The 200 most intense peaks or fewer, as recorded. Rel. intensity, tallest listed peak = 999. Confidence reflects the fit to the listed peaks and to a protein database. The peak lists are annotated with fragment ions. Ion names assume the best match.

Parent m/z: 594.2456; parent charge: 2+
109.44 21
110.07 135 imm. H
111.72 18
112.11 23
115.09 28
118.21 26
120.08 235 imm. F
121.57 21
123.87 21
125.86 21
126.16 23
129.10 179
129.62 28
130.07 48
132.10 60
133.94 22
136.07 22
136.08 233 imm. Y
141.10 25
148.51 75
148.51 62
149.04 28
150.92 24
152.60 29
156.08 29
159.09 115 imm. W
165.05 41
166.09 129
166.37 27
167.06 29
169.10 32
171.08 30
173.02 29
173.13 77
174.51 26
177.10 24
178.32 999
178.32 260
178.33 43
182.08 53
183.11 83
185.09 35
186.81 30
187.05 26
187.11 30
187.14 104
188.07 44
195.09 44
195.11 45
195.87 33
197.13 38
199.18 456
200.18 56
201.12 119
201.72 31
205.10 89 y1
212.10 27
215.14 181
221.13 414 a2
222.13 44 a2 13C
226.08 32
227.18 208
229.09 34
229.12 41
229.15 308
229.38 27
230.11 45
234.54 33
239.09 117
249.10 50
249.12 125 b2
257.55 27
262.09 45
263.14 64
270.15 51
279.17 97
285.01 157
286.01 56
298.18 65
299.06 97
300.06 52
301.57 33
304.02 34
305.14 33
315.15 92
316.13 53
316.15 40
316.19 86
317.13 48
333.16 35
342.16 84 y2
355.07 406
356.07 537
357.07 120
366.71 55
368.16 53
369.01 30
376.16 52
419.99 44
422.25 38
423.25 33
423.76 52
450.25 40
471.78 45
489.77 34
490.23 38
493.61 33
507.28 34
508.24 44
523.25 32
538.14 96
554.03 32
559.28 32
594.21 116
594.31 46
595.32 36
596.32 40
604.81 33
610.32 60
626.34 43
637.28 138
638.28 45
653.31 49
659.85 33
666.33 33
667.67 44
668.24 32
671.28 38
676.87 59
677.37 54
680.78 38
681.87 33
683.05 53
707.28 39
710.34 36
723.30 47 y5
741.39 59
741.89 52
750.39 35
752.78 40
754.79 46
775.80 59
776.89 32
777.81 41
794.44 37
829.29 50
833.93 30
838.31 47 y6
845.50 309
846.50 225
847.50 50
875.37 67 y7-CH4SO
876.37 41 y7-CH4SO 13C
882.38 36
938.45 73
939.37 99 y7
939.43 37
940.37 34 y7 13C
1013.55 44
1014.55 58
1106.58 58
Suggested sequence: TFTDYAM(ox)HW
Confidence in the match: confident
Mods: oxidation on M7
Calculated mass: 1186.4753 Da
Precursor mass error: +1.1 ppm
Explained intensity: 15%
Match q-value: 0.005
Observed mass: 1186.477 Da

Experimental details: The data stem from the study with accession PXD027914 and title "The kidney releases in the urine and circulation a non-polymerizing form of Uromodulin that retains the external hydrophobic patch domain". Material from Homo sapiens was analysed. Conditions of this sample: method: Orbitrap Fusion Lumos, chymotrypsin digest, EThcD. The proteins had been digested by chymotrypsin. The spectra were recorded with HCD fragmentation.